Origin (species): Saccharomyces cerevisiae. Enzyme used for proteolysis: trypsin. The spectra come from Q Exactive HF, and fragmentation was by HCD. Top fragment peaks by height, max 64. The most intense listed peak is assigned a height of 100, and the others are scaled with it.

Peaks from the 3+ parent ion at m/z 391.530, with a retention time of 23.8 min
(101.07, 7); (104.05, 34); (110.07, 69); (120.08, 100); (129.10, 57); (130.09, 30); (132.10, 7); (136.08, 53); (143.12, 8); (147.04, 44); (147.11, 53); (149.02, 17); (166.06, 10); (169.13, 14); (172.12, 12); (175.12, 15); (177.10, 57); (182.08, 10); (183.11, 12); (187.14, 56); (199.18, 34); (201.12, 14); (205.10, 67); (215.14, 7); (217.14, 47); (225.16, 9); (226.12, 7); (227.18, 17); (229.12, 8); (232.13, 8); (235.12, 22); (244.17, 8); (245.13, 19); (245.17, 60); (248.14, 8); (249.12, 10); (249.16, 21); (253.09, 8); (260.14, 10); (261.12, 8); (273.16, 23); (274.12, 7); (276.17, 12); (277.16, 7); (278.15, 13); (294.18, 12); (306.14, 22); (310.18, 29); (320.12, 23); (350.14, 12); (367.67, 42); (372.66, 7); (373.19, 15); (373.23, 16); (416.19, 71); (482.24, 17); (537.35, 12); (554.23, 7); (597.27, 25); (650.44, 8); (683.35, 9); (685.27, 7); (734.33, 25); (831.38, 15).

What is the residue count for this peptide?
10 residues long.

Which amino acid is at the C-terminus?
Lysine (K).

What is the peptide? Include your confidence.
ILDPHDFGMK (prob. 99%)

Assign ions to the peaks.
y1	147.11
y2	278.15
y4	482.24
y5	597.27
y6	734.33
y6++	367.67
y7	831.38
y7++	416.19
b2	227.18
y1-H2O	129.10
y1-NH3	130.09
y2-NH3	261.12
a2	199.18
internal DFG	320.12
internal DPH	350.14
imm. M	104.05
imm. H	110.07
imm. F	120.08

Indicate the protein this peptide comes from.
Homocitrate synthase, cytosolic isozyme (LYS20, P48570), residues 322 to 331; it is shared, with other genes numbering 1.

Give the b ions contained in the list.
b2.